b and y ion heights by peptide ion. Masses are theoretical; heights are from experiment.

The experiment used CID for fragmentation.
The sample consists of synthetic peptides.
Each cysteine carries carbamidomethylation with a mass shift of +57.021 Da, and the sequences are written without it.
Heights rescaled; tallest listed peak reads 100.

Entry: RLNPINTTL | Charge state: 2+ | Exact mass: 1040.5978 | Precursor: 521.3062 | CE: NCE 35
MZ,Relative (%),Annotation
233.150,16,y(2)
270.192,2,b(2)
334.197,11,y(3)
354.711,1,b(6)++
384.235,30,b(3)
405.235,9,b(7)++
448.240,17,y(4)
455.759,100,b(8)++
481.288,1,b(4)
561.324,1,y(5)
594.372,24,b(5)
658.377,28,y(6)
708.415,23,b(6)
772.420,3,y(7)
809.463,25,b(7)
885.504,1,y(8)
910.510,17,b(8)
//

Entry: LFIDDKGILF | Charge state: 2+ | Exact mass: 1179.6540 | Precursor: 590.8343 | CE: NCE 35
MZ,Relative (%),Annotation
166.086,1,y(1)
261.160,47,b(2)
279.170,22,y(2)
289.189,1,y(5)++
346.703,1,y(6)++
374.244,8,b(3)
392.254,1,y(3)
395.211,1,b(7)++
404.216,1,y(7)++
449.276,1,y(4)
451.753,5,b(8)++
460.758,7,y(8)++
489.271,6,b(4)
508.295,29,b(9)++
534.292,6,y(9)++
577.371,3,y(5)
604.298,4,b(5)
692.398,9,y(6)
732.393,3,b(6)
789.414,3,b(7)
807.425,41,y(7)
902.498,58,b(8)
920.509,100,y(8)
1015.582,55,b(9)
1067.577,4,y(9)
//

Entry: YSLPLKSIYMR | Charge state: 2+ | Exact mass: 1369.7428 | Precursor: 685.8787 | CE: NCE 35
MZ,Relative (%),Annotation
251.103,4,b(2)
306.159,2,y(2)
335.173,1,y(5)++
364.187,2,b(3)
395.229,2,b(7)++
399.221,7,y(6)++
461.239,4,b(4)
469.223,8,y(3)
504.289,90,y(8)++
533.303,2,b(9)++
560.831,47,y(9)++
574.324,6,b(5)
582.307,15,y(4)
604.347,18,y(10)++
669.339,60,y(5)
702.419,4,b(6)
789.451,5,b(7)
797.434,32,y(6)
902.535,3,b(8)
910.518,14,y(7)
1007.571,100,y(8)
1065.598,3,b(9)
1120.655,5,y(9)
1196.638,8,b(10)
1207.687,1,y(10)
//

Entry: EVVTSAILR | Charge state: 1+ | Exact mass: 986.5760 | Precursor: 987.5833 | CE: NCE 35
MZ,Relative (%),Annotation
288.203,3,y(2)
328.187,2,b(3)
401.287,7,y(3)
429.234,4,b(4)
472.324,17,y(4)
516.266,2,b(5)
559.356,16,y(5)
587.304,26,b(6)
660.404,7,y(6)
700.388,17,b(7)
759.472,10,y(7)
813.472,5,b(8)
858.541,100,y(8)
//

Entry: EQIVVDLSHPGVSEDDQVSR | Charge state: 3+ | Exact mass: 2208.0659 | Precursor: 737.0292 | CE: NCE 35
MZ,Relative (%),Annotation
245.143,1,y(4)++
258.108,2,b(2)
262.151,1,y(2)
302.656,1,y(5)++
360.170,1,y(6)++
361.219,1,y(3)
371.193,2,b(3)
424.691,9,y(7)++
468.207,1,y(8)++
470.261,2,b(4)
489.278,1,y(4)
511.269,1,b(9)++
517.741,1,y(9)++
546.252,1,y(10)++
559.796,1,b(10)++
569.329,1,b(5)
594.778,12,y(11)++
604.305,2,y(5)
637.841,1,b(12)++
663.308,11,y(12)++
681.357,1,b(13)++
684.356,1,b(6)
706.824,13,y(13)++
719.332,4,y(6)
745.878,1,b(14)++
763.366,13,y(14)++
797.440,1,b(7)
803.391,1,b(15)++
820.879,71,y(15)++
848.374,2,y(7)
860.905,1,b(16)++
870.413,100,y(16)++
884.472,1,b(8)
919.948,41,y(17)++
935.406,5,y(8)
974.468,1,b(18)++
1017.984,1,b(19)++
1021.531,1,b(9)
1034.475,1,y(9)
1040.519,1,y(19)++
1091.496,1,y(10)
1118.584,1,b(10)
1175.605,1,b(11)
1188.549,3,y(11)
1274.674,1,b(12)
1325.608,1,y(12)
1361.706,1,b(13)
1412.640,1,y(13)
1605.776,1,b(15)
//

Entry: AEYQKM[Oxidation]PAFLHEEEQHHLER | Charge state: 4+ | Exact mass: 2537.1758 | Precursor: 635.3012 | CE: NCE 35
MZ,Relative (%),Annotation
185.440,4,y(4)+++
201.087,10,b(2)
209.126,1,y(3)++
277.656,22,y(4)++
304.162,10,y(2)
346.185,9,y(5)++
364.150,6,b(3)
384.173,7,b(6)++
402.855,9,y(9)+++
410.215,29,y(6)++
417.246,29,y(3)
432.700,18,b(7)++
448.541,33,y(10)+++
468.218,14,b(8)++
474.736,18,y(7)++
486.236,17,y(11)+++
487.899,3,b(12)+++
492.209,7,b(4)
535.259,24,y(12)+++
539.257,12,y(8)++
554.305,41,y(4)
558.938,22,y(13)+++
591.289,55,y(14)+++
598.294,13,b(10)++
603.779,45,y(9)++
616.614,20,b(15)+++
640.300,3,y(15)+++
662.300,11,b(16)+++
666.824,14,b(11)++
672.308,94,y(10)++
682.999,58,y(16)+++
691.363,28,y(5)
707.986,8,b(17)+++
725.685,9,y(17)+++
728.850,77,y(11)++
731.345,18,b(12)++
745.681,7,b(18)+++
767.339,26,b(6)
780.039,100,y(18)+++
788.695,29,b(19)+++
795.867,18,b(13)++
802.384,97,y(12)++
819.422,10,y(6)
823.053,5,y(19)+++
837.903,42,y(13)++
860.388,49,b(14)++
864.392,5,b(7)
886.429,58,y(14)++
924.417,26,b(15)++
935.429,9,b(8)
948.465,2,y(7)
959.947,19,y(15)++
992.947,20,b(16)++
1023.994,5,y(16)++
1077.507,3,y(8)
1082.498,6,b(9)
1118.018,1,b(18)++
1169.555,1,y(18)++
1195.582,6,b(10)
1234.077,1,y(19)++
1456.693,1,y(11)
1603.761,1,y(12)
//

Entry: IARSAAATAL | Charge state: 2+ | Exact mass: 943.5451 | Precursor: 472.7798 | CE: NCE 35
MZ,Relative (%),Annotation
185.128,2,b(2)
203.139,16,y(2)
250.153,1,b(5)++
304.187,10,y(3)
321.190,1,b(7)++
341.230,10,b(3)
371.714,17,b(8)++
375.224,5,y(4)
407.233,100,b(9)++
416.238,2,y(9)++
428.262,4,b(4)
446.261,2,y(5)
499.299,3,b(5)
517.298,1,y(6)
570.336,8,b(6)
604.330,1,y(7)
641.373,24,b(7)
742.421,35,b(8)
760.431,1,y(8)
813.458,21,b(9)
831.468,1,y(9)
//

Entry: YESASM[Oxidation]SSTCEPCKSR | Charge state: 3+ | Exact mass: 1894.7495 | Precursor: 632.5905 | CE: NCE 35
MZ,Relative (%),Annotation
262.151,1,y(2)
293.113,11,b(2)
324.168,1,y(5)++
380.145,1,b(3)
388.690,1,y(6)++
390.246,1,y(3)
451.182,1,b(4)
468.705,1,y(7)++
519.229,1,y(8)++
538.214,1,b(5)
550.277,1,y(4)
562.745,1,y(9)++
606.261,6,y(10)++
647.329,1,y(5)
679.779,4,y(11)++
685.250,1,b(6)
723.294,14,y(12)++
758.813,8,y(13)++
772.282,1,b(7)
776.372,1,y(6)
802.329,100,y(14)++
859.314,1,b(8)
866.850,6,y(15)++
936.403,1,y(7)
960.362,1,b(9)
1037.450,1,y(8)
1124.482,1,y(9)
1249.435,1,b(11)
//

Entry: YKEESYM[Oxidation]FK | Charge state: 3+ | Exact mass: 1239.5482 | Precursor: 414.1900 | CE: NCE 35
MZ,Relative (%),Annotation
146.586,1,b(2)++
147.113,14,y(1)
211.108,2,b(3)++
221.112,4,y(3)++
275.629,22,b(4)++
292.166,14,b(2)
294.181,34,y(2)
302.644,34,y(4)++
319.145,46,b(5)++
346.160,32,y(5)++
400.677,16,b(6)++
410.681,1,y(6)++
421.208,6,b(3)
441.217,100,y(3)
474.194,15,b(7)++
475.202,6,y(7)++
539.250,74,y(8)++
547.729,52,b(8)++
550.251,35,b(4)
604.280,86,y(4)
637.283,16,b(5)
691.312,32,y(5)
800.346,2,b(6)
820.355,1,y(6)
947.382,1,b(7)
949.397,2,y(7)
//

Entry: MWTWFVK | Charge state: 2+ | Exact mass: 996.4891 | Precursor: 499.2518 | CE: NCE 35
MZ,Relative (%),Annotation
147.113,1,y(1)
246.181,1,y(2)
290.168,27,y(4)++
318.127,40,b(2)
340.692,1,y(5)++
393.250,2,y(3)
419.175,4,b(3)
433.732,2,y(6)++
579.329,9,y(4)
605.254,1,b(4)
680.377,100,y(5)
752.323,1,b(5)
851.391,5,b(6)
866.456,34,y(6)
//

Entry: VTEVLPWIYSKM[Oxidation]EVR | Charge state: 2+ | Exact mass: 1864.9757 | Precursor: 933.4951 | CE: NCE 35
MZ,Relative (%),Annotation
274.187,2,y(2)
330.166,8,b(3)
403.230,1,y(3)
429.234,8,b(4)
521.273,1,y(8)++
542.318,9,b(5)
550.265,4,y(4)
614.313,3,y(9)++
639.371,1,b(6)
658.866,1,b(11)++
662.840,47,y(10)++
678.360,3,y(5)
719.382,16,y(11)++
765.392,10,y(6)
768.916,9,y(12)++
825.451,5,b(7)
833.437,7,y(13)++
846.439,2,b(14)++
883.961,6,y(14)++
928.456,1,y(7)
938.535,1,b(8)
1041.540,8,y(8)
1101.598,3,b(9)
1188.630,1,b(10)
1227.619,6,y(9)
1316.725,1,b(11)
1324.672,100,y(10)
1437.756,10,y(11)
1463.760,1,b(12)
1536.824,1,y(12)
1592.803,2,b(13)
1665.867,1,y(13)
1691.871,2,b(14)
1766.915,1,y(14)
//

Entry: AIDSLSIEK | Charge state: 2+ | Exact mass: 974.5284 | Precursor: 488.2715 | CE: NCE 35
MZ,Relative (%),Annotation
147.113,1,y(1)
185.128,14,b(2)
276.155,5,y(2)
295.181,1,y(5)++
300.155,6,b(3)
387.187,6,b(4)
389.239,5,y(3)
396.211,2,y(7)++
452.753,3,y(8)++
476.271,15,y(4)
500.271,3,b(5)
587.304,4,b(6)
589.356,5,y(5)
676.388,11,y(6)
700.388,4,b(7)
791.415,100,y(7)
829.430,3,b(8)
904.499,1,y(8)
//

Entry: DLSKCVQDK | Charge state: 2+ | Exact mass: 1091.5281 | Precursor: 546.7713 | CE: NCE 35
MZ,Relative (%),Annotation
229.118,7,b(2)
245.137,1,y(4)++
262.140,10,y(2)
302.642,1,b(5)++
316.150,4,b(3)
325.152,1,y(5)++
352.176,1,b(6)++
389.200,11,y(6)++
390.198,5,y(3)
416.205,1,b(7)++
432.716,76,y(7)++
444.245,2,b(4)
489.258,100,y(8)++
489.267,100,y(4)
604.276,4,b(5)
649.297,45,y(5)
703.344,6,b(6)
777.392,17,y(6)
831.403,9,b(7)
864.424,37,y(7)
946.430,19,b(8)
//